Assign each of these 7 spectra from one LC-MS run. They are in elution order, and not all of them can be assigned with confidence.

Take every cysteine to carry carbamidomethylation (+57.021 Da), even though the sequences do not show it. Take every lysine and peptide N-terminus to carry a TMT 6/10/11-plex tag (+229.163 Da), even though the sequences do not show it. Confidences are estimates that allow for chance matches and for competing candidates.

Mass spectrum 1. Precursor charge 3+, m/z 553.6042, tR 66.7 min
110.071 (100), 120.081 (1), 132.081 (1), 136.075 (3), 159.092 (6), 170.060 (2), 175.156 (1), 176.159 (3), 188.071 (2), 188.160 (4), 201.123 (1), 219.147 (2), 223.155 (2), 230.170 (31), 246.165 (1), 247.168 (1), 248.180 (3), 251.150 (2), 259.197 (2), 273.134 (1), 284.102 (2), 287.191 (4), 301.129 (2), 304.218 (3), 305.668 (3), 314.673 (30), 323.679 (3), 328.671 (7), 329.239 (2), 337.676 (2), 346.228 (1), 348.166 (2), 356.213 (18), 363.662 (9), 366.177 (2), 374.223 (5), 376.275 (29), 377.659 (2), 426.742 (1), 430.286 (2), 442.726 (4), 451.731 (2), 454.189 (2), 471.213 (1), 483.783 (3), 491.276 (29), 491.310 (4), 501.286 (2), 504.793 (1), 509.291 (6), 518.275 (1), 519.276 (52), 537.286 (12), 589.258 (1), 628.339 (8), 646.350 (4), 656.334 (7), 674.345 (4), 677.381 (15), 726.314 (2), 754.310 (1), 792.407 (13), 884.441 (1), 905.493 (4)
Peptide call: GS[+79.9663]YHLDWDK, firm, 99%
PTMs: phosphorylation on S2 | Calculated mass: 1657.7907 Da | Mass error: +0.0 ppm
Fragment ions:
110.071 100 imm. H
120.081 1 ?
132.081 1 ?
136.075 3 imm. Y
159.092 6 imm. W
170.060 2 ?
175.156 1 ?
176.159 3 ?
188.071 2 ?
188.160 4 ?
201.123 1 ?
219.147 2 ?
223.155 2 int HL-CO
230.170 31 tag ion
246.165 1 ?
247.168 1 ?
248.180 3 ?
251.150 2 int HL
259.197 2 a1
273.134 1 int YH-CO
284.102 2 ?
287.191 4 b1
301.129 2 int YH
304.218 3 ?
305.668 3 ?
314.673 30 ?
323.679 3 ?
328.671 7 b4-H3PO4++
329.239 2 ?
337.676 2 ?
346.228 1 ?
348.166 2 ?
356.213 18 b2-H3PO4
363.662 9 ?
366.177 2 int HLD
374.223 5 ?
376.275 29 y1
377.659 2 b4++
426.742 1 ?
430.286 2 ?
442.726 4 b6-H3PO4++
451.731 2 ?
454.189 2 b2
471.213 1 ?
483.783 3 ?
491.276 29 ?
491.310 4 ?
501.286 2 ?
504.793 1 ?
509.291 6 ?
518.275 1 ?
519.276 52 b3-H3PO4
537.286 12 ?
589.258 1 a3
628.339 8 ?
646.350 4 ?
656.334 7 b4-H3PO4
674.345 4 ?
677.381 15 y3
726.314 2 a4
754.310 1 b4
792.407 13 y4
884.441 1 b6-H3PO4
905.493 4 y5

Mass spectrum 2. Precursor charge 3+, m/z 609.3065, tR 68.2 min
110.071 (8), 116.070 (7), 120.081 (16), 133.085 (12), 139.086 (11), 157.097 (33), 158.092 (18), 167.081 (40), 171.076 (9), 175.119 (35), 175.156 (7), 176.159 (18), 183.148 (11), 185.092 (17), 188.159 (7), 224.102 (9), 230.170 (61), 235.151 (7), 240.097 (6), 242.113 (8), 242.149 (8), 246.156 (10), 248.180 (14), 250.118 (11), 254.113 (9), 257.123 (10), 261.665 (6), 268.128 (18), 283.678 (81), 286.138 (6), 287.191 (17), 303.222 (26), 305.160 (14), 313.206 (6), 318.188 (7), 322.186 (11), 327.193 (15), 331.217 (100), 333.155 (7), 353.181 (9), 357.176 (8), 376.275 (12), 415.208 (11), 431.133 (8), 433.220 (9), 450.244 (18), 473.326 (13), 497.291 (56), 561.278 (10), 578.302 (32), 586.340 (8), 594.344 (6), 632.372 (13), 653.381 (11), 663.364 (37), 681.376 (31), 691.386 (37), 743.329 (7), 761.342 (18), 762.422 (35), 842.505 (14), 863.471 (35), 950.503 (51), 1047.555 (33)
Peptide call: TPS[+79.9663]PSPSTALQQFR, good, 95%
PTMs: phosphorylation on S3 | Calculated mass: 1824.8974 Da | Mass error: +0.1 ppm
Fragment ions:
110.071 8 ?
116.070 7 ?
120.081 16 imm. F
133.085 12 ?
139.086 11 ?
157.097 33 int PS-CO
158.092 18 y1-NH3
167.081 40 int PS-H2O
171.076 9 ?
175.119 35 y1
175.156 7 ?
176.159 18 ?
183.148 11 ?
185.092 17 int PS
188.159 7 ?
224.102 9 ?
230.170 61 tag ion
235.151 7 ?
240.097 6 ?
242.113 8 ?
242.149 8 int LQ
246.156 10 ?
248.180 14 ?
250.118 11 ?
254.113 9 ?
257.123 10 int QQ
261.665 6 ?
268.128 18 int PST-H2O
283.678 81 ?
286.138 6 int PST
287.191 17 ?
303.222 26 a1
305.160 14 y2-NH3
313.206 6 ?
318.188 7 ?
322.186 11 y2
327.193 15 ?
331.217 100 b1
333.155 7 ?
353.181 9 ?
357.176 8 int PSTA
376.275 12 ?
415.208 11 ?
431.133 8 ?
433.220 9 y3-NH3
450.244 18 y3
473.326 13 ?
497.291 56 b3-H3PO4
561.278 10 y4-NH3
578.302 32 y4
586.340 8 ?
594.344 6 b4-H3PO4
632.372 13 ?
653.381 11 ?
663.364 37 ?
681.376 31 b5-H3PO4
691.386 37 y5
743.329 7 ?
761.342 18 b5-H2O
762.422 35 y6
842.505 14 ?
863.471 35 y7
950.503 51 y8
1047.555 33 y9

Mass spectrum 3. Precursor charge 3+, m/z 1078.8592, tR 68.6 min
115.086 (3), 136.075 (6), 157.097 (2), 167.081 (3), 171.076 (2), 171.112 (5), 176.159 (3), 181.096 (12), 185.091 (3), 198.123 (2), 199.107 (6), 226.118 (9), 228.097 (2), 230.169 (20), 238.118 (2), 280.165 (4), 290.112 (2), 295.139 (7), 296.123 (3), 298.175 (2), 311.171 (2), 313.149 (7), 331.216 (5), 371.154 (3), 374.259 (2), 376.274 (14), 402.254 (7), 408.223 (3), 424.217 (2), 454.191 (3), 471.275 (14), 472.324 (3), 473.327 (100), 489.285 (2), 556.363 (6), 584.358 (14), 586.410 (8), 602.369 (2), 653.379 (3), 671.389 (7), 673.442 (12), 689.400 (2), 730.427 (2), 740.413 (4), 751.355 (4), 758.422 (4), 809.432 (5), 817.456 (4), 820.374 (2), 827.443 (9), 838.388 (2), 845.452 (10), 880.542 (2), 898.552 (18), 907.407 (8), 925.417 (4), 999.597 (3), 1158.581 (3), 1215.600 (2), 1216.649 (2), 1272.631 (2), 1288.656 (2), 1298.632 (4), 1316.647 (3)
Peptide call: TASISS[+79.9663]SPSEGTPTVGSYGCTPQSLPK, tentative, 60% or TASIS[+79.9663]SSPSEGTPTVGSYGCTPQSLPK, speculative, 15% or TASISSS[+79.9663]PSEGTPTVGSYGCTPQSLPK, speculative, 10% or TAS[+79.9663]ISSSPSEGTPTVGSYGCTPQSLPK, speculative, 10%
The doubt is over which residue is modified.
Fragment ions, assuming the first:
115.086 3 ?
136.075 6 imm. Y
157.097 2 int VG
167.081 3 int SP-H2O
171.076 2 ?
171.112 5 int TP-CO
176.159 3 ?
181.096 12 int TP-H2O
185.091 3 int SP
198.123 2 int PQ-CO
199.107 6 int TP
226.118 9 int PQ
228.097 2 ?
230.169 20 tag ion
238.118 2 ?
280.165 4 int PTV-H2O
290.112 2 ?
295.139 7 int PQS-H2O
296.123 3 ?
298.175 2 int PTV
311.171 2 ?
313.149 7 int PQS
331.216 5 b1
371.154 3 int PSEG
374.259 2 a2
376.274 14 y1
402.254 7 b2
408.223 3 ?
424.217 2 ?
454.191 3 ?
471.275 14 b3-H2O
472.324 3 ?
473.327 100 y2
489.285 2 b3
556.363 6 ?
584.358 14 b4-H2O
586.410 8 y3
602.369 2 b4
653.379 3 ?
671.389 7 b5-H2O
673.442 12 y4
689.400 2 b5
730.427 2 ?
740.413 4 ?
751.355 4 ?
758.422 4 b6-H3PO4
809.432 5 ?
817.456 4 ?
820.374 2 ?
827.443 9 ?
838.388 2 b6-H2O
845.452 10 b7-H3PO4
880.542 2 y6-H2O
898.552 18 y6
907.407 8 ?
925.417 4 b7-H2O
999.597 3 y7
1158.581 3 b10-H3PO4
1215.600 2 b11-H3PO4
1216.649 2 y9
1272.631 2 ?
1288.656 2 ?
1298.632 4 ?
1316.647 3 b12-H3PO4

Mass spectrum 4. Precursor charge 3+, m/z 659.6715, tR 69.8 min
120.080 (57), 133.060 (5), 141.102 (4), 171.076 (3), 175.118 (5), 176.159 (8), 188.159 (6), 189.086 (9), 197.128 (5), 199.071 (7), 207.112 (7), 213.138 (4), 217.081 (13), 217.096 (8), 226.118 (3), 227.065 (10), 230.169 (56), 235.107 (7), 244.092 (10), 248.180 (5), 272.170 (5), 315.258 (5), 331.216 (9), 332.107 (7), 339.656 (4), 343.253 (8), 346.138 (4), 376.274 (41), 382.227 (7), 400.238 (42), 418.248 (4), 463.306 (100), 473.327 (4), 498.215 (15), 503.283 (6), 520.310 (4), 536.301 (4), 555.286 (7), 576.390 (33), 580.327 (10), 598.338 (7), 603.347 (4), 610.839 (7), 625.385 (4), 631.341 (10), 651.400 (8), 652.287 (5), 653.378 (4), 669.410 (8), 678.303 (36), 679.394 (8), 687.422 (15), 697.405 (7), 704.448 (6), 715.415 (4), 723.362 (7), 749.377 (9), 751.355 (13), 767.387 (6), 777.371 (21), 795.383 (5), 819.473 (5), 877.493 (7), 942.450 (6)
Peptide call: TS[+79.9663]PTVFSEDQLSK, firm, 99%
PTMs: phosphorylation on S2 | Calculated mass: 1975.9909 Da | Mass error: +0.9 ppm | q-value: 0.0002
Fragment ions:
120.080 57 imm. F
133.060 5 ?
141.102 4 ?
171.076 3 ?
175.118 5 ?
176.159 8 ?
188.159 6 ?
189.086 9 int SE-CO
197.128 5 ?
199.071 7 int SE-H2O
207.112 7 int FS-CO
213.138 4 ?
217.081 13 int SE
217.096 8 int FS-H2O
226.118 3 ?
227.065 10 ?
230.169 56 tag ion
235.107 7 int FS
244.092 10 int DQ
248.180 5 ?
272.170 5 ?
315.258 5 ?
331.216 9 b1
332.107 7 int SED
339.656 4 ?
343.253 8 ?
346.138 4 ?
376.274 41 y1
382.227 7 ?
400.238 42 b2-H3PO4
418.248 4 ?
463.306 100 y2
473.327 4 ?
498.215 15 b2
503.283 6 ?
520.310 4 ?
536.301 4 ?
555.286 7 ?
576.390 33 y3
580.327 10 ?
598.338 7 b4-H3PO4
603.347 4 ?
610.839 7 ?
625.385 4 ?
631.341 10 ?
651.400 8 ?
652.287 5 ?
653.378 4 ?
669.410 8 ?
678.303 36 b4-H2O
679.394 8 ?
687.422 15 y4-NH3
697.405 7 b5-H3PO4
704.448 6 y4
715.415 4 ?
723.362 7 ?
749.377 9 ?
751.355 13 ?
767.387 6 a5
777.371 21 b5-H2O
795.383 5 b5
819.473 5 y5
877.493 7 ?
942.450 6 b6

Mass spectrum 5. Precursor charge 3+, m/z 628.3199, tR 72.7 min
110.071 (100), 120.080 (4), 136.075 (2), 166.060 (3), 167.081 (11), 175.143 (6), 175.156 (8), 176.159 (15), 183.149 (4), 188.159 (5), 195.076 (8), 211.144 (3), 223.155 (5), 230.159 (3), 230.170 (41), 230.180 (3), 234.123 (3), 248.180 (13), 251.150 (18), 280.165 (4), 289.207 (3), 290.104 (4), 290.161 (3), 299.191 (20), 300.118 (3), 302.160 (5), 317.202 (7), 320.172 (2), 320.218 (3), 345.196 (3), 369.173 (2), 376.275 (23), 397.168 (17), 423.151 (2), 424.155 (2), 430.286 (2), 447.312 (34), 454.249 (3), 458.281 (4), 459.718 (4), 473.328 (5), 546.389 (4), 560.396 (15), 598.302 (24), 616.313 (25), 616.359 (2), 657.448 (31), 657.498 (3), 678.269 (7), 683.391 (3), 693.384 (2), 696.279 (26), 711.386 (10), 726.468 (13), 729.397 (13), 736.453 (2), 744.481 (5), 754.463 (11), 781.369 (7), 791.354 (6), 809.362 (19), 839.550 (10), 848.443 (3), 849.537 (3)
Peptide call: S[+79.9663]PSDLHIS[+79.9663]PLAK, good, 95%
PTMs: phosphorylation on S1 and phosphorylation on S8 | Calculated mass: 1881.9408 Da | Mass error: -1.6 ppm | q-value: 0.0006
Fragment ions:
110.071 100 imm. H
120.080 4 ?
136.075 2 ?
166.060 3 ?
167.081 11 ?
175.143 6 ?
175.156 8 ?
176.159 15 ?
183.149 4 int PL-CO
188.159 5 ?
195.076 8 ?
211.144 3 int PL
223.155 5 int LH-CO
230.159 3 ?
230.170 41 tag ion
230.180 3 ?
234.123 3 ?
248.180 13 ?
251.150 18 int LH
280.165 4 ?
289.207 3 ?
290.104 4 ?
290.161 3 ?
299.191 20 ?
300.118 3 int PSD
302.160 5 ?
317.202 7 ?
320.172 2 ?
320.218 3 ?
345.196 3 ?
369.173 2 a1
376.275 23 y1
397.168 17 b1
423.151 2 ?
424.155 2 ?
430.286 2 y2-NH3
447.312 34 y2
454.249 3 ?
458.281 4 ?
459.718 4 ?
473.328 5 ?
546.389 4 ?
560.396 15 y3
598.302 24 b4-H3PO4
616.313 25 ?
616.359 2 ?
657.448 31 y4
657.498 3 ?
678.269 7 b4-H2O
683.391 3 ?
693.384 2 ?
696.279 26 b4
711.386 10 b5-H3PO4
726.468 13 y5-H3PO4
729.397 13 ?
736.453 2 ?
744.481 5 ?
754.463 11 ?
781.369 7 a5
791.354 6 b5-H2O
809.362 19 b5
839.550 10 y6-H3PO4
848.443 3 b6-H3PO4
849.537 3 ?

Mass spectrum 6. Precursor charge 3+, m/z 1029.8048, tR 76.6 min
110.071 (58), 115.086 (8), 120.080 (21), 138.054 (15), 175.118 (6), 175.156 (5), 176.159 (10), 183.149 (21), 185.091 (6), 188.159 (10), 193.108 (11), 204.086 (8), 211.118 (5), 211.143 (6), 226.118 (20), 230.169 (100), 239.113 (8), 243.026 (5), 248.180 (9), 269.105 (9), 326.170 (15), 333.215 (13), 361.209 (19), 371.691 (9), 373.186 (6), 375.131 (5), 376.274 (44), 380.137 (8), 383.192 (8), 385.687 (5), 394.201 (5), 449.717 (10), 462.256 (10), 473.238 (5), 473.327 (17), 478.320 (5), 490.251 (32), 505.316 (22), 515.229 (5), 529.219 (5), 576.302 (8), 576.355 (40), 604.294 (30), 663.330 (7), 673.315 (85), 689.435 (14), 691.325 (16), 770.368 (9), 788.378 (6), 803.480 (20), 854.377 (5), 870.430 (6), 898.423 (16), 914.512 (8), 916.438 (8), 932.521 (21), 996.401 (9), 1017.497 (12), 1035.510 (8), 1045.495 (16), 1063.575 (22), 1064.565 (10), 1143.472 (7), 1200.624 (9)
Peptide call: MENS[+79.9663]PQFPIDGCTTHMENLAEK, firm, 99%
PTMs: phosphorylation on S4 | Calculated mass: 3086.3954 Da | Mass error: -0.9 ppm
Fragment ions:
110.071 58 imm. H
115.086 8 ?
120.080 21 imm. F
138.054 15 ?
175.118 6 ?
175.156 5 ?
176.159 10 ?
183.149 21 int PI-CO
185.091 6 ?
188.159 10 ?
193.108 11 ?
204.086 8 ?
211.118 5 int TH-CO
211.143 6 int PI
226.118 20 int PQ
230.169 100 tag ion
239.113 8 int TH
243.026 5 ?
248.180 9 ?
269.105 9 int HM
326.170 15 int PID
333.215 13 a1
361.209 19 b1
371.691 9 ?
373.186 6 int PQF
375.131 5 int MEN
376.274 44 y1
380.137 8 ?
383.192 8 int PIDG
385.687 5 ?
394.201 5 ?
449.717 10 ?
462.256 10 a2
473.238 5 int FPID
473.327 17 ?
478.320 5 ?
490.251 32 b2
505.316 22 y2
515.229 5 ?
529.219 5 ?
576.302 8 a3
576.355 40 y3
604.294 30 b3
663.330 7 ?
673.315 85 b4-H3PO4
689.435 14 y4
691.325 16 ?
770.368 9 b5-H3PO4
788.378 6 ?
803.480 20 y5
854.377 5 ?
870.430 6 ?
898.423 16 b6-H3PO4
914.512 8 y6-H2O
916.438 8 ?
932.521 21 y6
996.401 9 b6
1017.497 12 ?
1035.510 8 ?
1045.495 16 b7-H3PO4
1063.575 22 ?
1064.565 10 ?
1143.472 7 b7
1200.624 9 y8

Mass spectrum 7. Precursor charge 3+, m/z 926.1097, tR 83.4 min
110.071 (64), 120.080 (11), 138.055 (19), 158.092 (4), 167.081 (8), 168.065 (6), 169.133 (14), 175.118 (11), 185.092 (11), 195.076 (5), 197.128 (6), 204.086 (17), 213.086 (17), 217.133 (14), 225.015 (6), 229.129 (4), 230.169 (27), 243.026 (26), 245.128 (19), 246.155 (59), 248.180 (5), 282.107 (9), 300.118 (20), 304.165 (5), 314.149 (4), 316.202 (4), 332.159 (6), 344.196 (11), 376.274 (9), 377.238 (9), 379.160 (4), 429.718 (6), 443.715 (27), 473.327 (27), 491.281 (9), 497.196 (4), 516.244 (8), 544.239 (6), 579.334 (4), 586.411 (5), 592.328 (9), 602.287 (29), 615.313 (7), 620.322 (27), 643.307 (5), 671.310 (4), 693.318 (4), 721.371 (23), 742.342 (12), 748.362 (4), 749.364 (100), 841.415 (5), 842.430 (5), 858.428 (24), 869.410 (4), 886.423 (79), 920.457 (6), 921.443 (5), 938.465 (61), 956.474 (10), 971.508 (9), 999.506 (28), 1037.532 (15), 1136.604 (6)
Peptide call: FNEEHIPDSPFVVPVAS[+79.9663]PSGDAR, firm, 99%
PTMs: phosphorylation on S17 | Calculated mass: 2775.3108 Da | Mass error: -1.3 ppm
Fragment ions:
110.071 64 imm. H
120.080 11 imm. F
138.055 19 ?
158.092 4 y1-NH3
167.081 8 int SP-H2O
168.065 6 ?
169.133 14 int VP-CO
175.118 11 y1
185.092 11 int SP
195.076 5 ?
197.128 6 int VP
204.086 17 ?
213.086 17 int PD
217.133 14 int PF-CO
225.015 6 ?
229.129 4 y2-NH3
230.169 27 tag ion
243.026 26 ?
245.128 19 int PF
246.155 59 y2
248.180 5 ?
282.107 9 int PDS-H2O
300.118 20 int PDS
304.165 5 ?
314.149 4 int SPF-H2O
316.202 4 ?
332.159 6 int SPF
344.196 11 int PFV
376.274 9 ?
377.238 9 b1
379.160 4 ?
429.718 6 ?
443.715 27 b5++
473.327 27 ?
491.281 9 b2
497.196 4 ?
516.244 8 ?
544.239 6 int PDSPF
579.334 4 ?
586.411 5 ?
592.328 9 a3
602.287 29 y6
615.313 7 ?
620.322 27 b3
643.307 5 int PDSPFV
671.310 4 y7-H3PO4
693.318 4 ?
721.371 23 a4
742.342 12 y8-H3PO4
748.362 4 ?
749.364 100 b4
841.415 5 y9-H3PO4
842.430 5 ?
858.428 24 a5
869.410 4 ?
886.423 79 b5
920.457 6 ?
921.443 5 ?
938.465 61 y10-H3PO4
956.474 10 ?
971.508 9 a6
999.506 28 b6
1037.532 15 y11-H3PO4
1136.604 6 y12-H3PO4

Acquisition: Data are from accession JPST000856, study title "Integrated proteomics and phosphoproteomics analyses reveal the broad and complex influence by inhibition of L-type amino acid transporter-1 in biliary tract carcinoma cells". The specimen is from Homo sapiens. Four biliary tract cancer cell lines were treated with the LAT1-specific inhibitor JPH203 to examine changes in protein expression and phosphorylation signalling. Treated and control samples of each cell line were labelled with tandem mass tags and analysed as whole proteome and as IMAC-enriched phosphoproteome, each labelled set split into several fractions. The sample: strain: KKU-100; material: biliary tract cancer cells; extract: IMAC phosphopeptide enrichment. Proteolysis was carried out with trypsin. Acquisition instrument: Q Exactive.